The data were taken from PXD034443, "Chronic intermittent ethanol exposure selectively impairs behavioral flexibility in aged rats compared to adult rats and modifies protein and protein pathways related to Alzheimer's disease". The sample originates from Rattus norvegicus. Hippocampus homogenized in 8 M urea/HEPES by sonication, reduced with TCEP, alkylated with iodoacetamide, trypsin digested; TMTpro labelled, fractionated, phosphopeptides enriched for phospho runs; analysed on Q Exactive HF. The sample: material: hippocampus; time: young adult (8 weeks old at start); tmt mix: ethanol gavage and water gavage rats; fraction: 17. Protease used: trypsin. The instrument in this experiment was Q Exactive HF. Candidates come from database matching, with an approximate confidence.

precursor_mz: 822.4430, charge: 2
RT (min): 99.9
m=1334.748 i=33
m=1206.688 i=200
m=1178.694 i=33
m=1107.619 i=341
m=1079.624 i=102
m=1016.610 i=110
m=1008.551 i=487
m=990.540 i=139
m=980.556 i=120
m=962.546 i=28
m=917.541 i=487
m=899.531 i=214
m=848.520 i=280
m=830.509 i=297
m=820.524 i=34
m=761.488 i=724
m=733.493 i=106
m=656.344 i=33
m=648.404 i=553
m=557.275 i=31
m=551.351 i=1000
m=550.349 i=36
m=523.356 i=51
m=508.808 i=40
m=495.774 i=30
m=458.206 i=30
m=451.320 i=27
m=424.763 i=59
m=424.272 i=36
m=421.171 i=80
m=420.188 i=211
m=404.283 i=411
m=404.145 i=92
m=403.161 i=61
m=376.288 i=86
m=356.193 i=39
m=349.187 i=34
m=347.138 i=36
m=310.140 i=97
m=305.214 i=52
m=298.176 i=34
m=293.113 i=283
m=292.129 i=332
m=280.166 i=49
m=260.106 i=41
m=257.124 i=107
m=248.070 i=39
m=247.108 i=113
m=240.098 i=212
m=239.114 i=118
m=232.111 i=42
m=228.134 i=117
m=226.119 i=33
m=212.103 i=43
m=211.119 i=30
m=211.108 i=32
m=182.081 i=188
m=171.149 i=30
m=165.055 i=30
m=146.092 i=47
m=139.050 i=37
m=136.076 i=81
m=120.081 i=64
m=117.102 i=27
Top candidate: [TMTpro]-VFPLSC[Carbamidomethyl]VVQQY
Estimated confidence: 99%
PTMs: a TMTpro tag on the N-terminus and carbamidomethylation on C6 | Chemical formula: C70[13C]7H119N15[15N]2O20S | Calculated mass: 1642.8714 Da | From protein: Mannose-6-phosphate isomerase (Mpi, Q68FX1) | Location: 6-16 | Precursor neutral mass: 1642.871 Da | Stretches of unproven order: none
Peak labels:
y1: 182.081
y2: 310.140
b1: 404.283
b2: 551.351
b3: 648.404
b4: 761.488
b5: 848.520
b6: 1008.551
b7: 1107.619
b8: 1206.688
b9: 1334.748
y2-H2O: 292.129
y2-NH3: 293.113
y3-H2O: 420.188
y3-NH3: 421.171
b5-H2O: 830.509
b6-H2O: 990.540
a1: 376.288
a2: 523.356
a4: 733.493
a5: 820.524
a6: 980.556
a7: 1079.624
a8: 1178.694
int(VQ): 228.134
int(C[Carbamidomethyl]V-CO): 232.111
int(SC[Carbamidomethyl]): 248.070
int(QQ): 257.124
int(C[Carbamidomethyl]V): 260.106
int(PLS-H2O): 280.166
int(PLS): 298.176
int(SC[Carbamidomethyl]V): 347.138
int(VQQ): 356.193
int(PLSC[Carbamidomethyl]): 458.206
int(PLSC[Carbamidomethyl]V): 557.275
int(PLSC[Carbamidomethyl]VV): 656.344
F immonium: 120.081
Y immonium: 136.076
intact tag: 305.214